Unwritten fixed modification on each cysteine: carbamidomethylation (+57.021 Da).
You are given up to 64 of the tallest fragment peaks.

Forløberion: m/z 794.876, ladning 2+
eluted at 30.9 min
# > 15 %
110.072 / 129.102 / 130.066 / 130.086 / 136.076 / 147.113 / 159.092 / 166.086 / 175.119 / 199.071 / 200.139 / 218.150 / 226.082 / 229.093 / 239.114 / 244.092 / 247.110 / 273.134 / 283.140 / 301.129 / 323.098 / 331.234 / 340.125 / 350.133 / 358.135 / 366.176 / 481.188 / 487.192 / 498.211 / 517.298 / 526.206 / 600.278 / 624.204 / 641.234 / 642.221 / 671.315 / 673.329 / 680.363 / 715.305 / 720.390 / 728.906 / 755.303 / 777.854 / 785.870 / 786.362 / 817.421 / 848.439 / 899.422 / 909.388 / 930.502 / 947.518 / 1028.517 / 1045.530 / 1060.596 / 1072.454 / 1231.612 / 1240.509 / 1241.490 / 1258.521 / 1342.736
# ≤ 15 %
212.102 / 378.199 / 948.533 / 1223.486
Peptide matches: no peptide assigned

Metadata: The sample was digested using trypsin. Fragment spectra were generated by HCD and measured on Q Exactive HF.